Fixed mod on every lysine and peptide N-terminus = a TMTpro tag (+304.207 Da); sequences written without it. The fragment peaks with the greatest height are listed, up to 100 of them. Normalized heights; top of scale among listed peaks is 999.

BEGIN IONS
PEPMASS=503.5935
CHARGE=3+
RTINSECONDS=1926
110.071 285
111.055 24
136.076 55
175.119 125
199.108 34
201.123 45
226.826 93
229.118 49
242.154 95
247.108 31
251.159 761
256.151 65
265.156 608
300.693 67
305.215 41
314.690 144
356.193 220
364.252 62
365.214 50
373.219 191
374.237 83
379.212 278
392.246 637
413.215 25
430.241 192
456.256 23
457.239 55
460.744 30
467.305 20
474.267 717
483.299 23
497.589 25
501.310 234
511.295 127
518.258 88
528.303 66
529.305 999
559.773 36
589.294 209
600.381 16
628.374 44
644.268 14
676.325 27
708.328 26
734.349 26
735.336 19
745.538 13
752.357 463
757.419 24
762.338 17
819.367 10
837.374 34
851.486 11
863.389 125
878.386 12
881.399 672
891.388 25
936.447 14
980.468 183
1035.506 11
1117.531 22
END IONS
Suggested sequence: SHVEYDTPTR (prob. 99%)
Mass error: -0.3 ppm
Matched intensity: 80%
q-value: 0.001
Measured neutral mass: 1507.759 Da
Specificity: one end was not made by the enzyme
Labelled peaks: 110.071 Imm-H, 136.076 Imm-Y, 175.119 y1, 199.108 int TP, 201.123 int VE-CO, 229.118 int VE, 256.151 b2-H2O(2+), 265.156 b2(2+), 305.215 tag ion, 314.690 b3(2+), 356.193 y3-NH3, 364.252 a1, 373.219 y3, 379.212 b4(2+), 392.246 b1, 456.256 y4-H2O, 457.239 y4-NH3, 460.744 b5(2+), 474.267 y4, 497.589 parent-H2O(3+), 501.310 a2, 511.295 b2-H2O, 518.258 b6(2+), 529.305 b2, 559.773 b7-H2O(2+), 589.294 y5, 600.381 a3, 628.374 b3, 734.349 y6-H2O, 735.336 y6-NH3, 752.357 y6, 757.419 b4, 863.389 y7-H2O, 881.399 y7, 980.468 y8, 1035.506 b6, 1117.531 y9

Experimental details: The protease here was trypsin. Recorded on Orbitrap Fusion Lumos.